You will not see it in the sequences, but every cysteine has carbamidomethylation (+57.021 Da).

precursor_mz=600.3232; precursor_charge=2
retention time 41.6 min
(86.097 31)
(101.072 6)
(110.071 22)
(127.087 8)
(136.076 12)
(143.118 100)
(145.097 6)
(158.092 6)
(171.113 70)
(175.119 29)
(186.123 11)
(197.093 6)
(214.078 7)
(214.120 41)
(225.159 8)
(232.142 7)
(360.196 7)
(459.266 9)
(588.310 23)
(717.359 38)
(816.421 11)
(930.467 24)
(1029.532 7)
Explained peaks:
143.12 → a2
171.11 → b2
214.12 → internal-VN
717.36 → y6
175.12 → y1
930.47 → y8
588.31 → y5
816.42 → y7
186.12 → internal-VN-CO
459.27 → y4
232.14 → y2
1029.53 → y9
360.20 → y3
101.07 → imm Q
158.09 → y1-NH3
Rank 1: AVVNVEEVQGR
P(correct): 99%
Theoretical neutral mass: 1198.6306 Da; Precursor mass error: +1.0 ppm; Matched intensity: 80%; Precursor neutral mass: 1198.632 Da; Stretches of unproven order: A1-V2

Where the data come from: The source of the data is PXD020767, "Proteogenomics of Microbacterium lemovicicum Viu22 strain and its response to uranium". Biological source: Microbacterium sp. LEw-1055. Proteins were subjected to digestion with trypsin. Data acquired on Q Exactive HF.